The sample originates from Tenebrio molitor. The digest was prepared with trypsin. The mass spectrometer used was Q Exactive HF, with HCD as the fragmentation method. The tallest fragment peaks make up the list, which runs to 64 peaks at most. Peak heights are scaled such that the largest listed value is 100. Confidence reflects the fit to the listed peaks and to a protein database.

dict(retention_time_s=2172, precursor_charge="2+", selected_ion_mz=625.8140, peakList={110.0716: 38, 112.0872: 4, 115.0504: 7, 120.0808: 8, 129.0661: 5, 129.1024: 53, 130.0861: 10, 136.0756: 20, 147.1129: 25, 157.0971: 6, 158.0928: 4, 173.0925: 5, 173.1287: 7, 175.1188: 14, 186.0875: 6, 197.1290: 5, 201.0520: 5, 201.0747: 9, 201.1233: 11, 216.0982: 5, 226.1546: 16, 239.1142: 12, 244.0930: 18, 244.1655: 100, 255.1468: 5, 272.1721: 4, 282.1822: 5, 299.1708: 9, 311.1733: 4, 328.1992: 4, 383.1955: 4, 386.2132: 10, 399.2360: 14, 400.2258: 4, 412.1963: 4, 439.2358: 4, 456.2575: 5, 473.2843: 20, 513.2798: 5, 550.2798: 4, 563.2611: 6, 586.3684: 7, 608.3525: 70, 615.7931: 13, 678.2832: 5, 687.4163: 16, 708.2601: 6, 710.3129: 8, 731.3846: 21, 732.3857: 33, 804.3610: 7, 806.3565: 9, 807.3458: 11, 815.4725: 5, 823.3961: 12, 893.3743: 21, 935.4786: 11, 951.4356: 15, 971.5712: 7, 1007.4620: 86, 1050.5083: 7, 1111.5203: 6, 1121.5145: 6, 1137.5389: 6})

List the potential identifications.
{"ISVFC(+57.02)ERDPK": 0.99}

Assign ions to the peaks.
147.1129,y1
244.1655,y2
804.3610,y6
951.4356,y7
1050.5083,y8
1137.5389,y9
201.1233,b2
1007.4620,b8
129.1024,y1-H2O
130.0861,y1-NH3
226.1546,y2-H2O
282.1822,b3-H2O
173.1287,a2
112.0872,Imm-R-NH3
120.0808,Imm-F

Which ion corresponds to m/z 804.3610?
Identity of m/z 804.3610: y6 - the last 6 residues (CERDPK), charge 1+.

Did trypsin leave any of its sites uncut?
1; cleavage was missed after R7.

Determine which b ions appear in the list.
b2 and b8.

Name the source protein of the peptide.
glyceraldehyde-3-phosphate dehydrogenase (phosphorylating) (GEV33_007948, A0A8J6HIR4), residues 259 to 268.